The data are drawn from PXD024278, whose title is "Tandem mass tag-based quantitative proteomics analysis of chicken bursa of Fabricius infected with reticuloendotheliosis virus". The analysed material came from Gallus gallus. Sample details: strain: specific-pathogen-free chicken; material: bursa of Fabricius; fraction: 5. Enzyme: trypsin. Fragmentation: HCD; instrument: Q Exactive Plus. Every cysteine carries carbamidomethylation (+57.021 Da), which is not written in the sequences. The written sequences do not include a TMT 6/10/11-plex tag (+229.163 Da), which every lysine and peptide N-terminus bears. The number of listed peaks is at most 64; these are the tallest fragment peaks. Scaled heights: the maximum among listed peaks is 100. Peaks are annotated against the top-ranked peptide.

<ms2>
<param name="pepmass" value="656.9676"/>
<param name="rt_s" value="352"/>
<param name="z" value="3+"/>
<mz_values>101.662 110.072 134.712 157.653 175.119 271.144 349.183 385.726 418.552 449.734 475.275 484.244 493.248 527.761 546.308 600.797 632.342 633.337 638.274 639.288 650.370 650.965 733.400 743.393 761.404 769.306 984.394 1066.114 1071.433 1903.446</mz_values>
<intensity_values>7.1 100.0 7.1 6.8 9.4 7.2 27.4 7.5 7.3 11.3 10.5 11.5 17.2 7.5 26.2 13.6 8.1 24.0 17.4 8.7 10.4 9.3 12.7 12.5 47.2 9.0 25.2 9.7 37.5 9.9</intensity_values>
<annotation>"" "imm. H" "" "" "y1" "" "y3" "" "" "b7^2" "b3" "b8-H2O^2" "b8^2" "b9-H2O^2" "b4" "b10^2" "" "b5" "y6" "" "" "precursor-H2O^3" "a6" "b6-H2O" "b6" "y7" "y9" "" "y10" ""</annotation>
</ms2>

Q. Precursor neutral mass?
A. 1967.881 Da, from (m/z − 1.00728) × 3.

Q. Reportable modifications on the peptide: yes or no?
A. Nope.

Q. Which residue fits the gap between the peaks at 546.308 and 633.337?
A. The two peaks differ by 87.029; this matches serine (S), residue mass 87.032.

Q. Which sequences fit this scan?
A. SSAASQHSSQMSSDSSR
P(correct): 99%

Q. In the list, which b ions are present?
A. b3, b4, b5, b6, b7, b8 and b10.

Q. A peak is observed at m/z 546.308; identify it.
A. The peak at m/z 546.308 is assigned to b4, which represents the first 4 residues (SSAA), charge 1+.

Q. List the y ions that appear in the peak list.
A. y1, y3, y6, y7, y9 and y10.

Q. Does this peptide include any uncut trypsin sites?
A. No site was missed.